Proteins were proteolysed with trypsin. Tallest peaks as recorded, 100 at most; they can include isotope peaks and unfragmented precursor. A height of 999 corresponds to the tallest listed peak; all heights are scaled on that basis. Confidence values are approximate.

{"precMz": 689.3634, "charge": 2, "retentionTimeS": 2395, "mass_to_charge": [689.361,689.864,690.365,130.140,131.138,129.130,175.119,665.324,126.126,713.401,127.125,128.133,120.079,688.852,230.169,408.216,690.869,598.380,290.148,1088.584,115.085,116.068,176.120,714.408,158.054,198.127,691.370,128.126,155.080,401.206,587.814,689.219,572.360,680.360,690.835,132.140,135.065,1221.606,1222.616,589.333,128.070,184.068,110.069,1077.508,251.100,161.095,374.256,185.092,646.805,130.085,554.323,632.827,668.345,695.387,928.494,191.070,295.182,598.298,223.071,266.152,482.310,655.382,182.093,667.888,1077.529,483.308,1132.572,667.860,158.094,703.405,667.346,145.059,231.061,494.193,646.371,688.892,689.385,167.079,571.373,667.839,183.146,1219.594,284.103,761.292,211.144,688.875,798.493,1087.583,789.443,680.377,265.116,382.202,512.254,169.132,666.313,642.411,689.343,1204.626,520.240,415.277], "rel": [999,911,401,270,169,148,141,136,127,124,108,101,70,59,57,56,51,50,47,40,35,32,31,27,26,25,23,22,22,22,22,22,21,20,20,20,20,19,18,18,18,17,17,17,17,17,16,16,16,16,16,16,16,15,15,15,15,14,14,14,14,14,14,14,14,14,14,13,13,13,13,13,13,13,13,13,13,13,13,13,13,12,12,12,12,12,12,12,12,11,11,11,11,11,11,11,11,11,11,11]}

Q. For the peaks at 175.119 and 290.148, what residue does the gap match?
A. The peaks are 115.029 apart, matching aspartate (D) with residue mass 115.027.

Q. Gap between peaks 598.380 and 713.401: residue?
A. The gap comes to 115.021. The residue that fits is aspartate (D), residue mass 115.027.

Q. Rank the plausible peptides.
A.
* (tmt)-ATPVDLFDDR (confident)

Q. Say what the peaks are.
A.
immonium F: 120.079
tag reporter: 126.126
tag reporter: 127.125
tag reporter: 128.126
tag reporter: 128.133
tag reporter: 129.130
tag reporter: 130.140
tag reporter: 131.138
tag reporter 13C: 132.140
y1-NH3+: 158.094
y1+: 175.119
y1+ 13C: 176.120
cleaved tag: 230.169
y2+: 290.148
a2+: 374.256
b4+: 598.380
y5+: 665.324
precursor-H2O++: 680.360
precursor++: 689.361
precursor++ 13C: 689.864
precursor++ 13C2: 690.365
precursor++ 13C3: 690.869
b5-H2O+: 695.387
b5+: 713.401
b5+ 13C: 714.408
y9+: 1077.529
b8+: 1088.584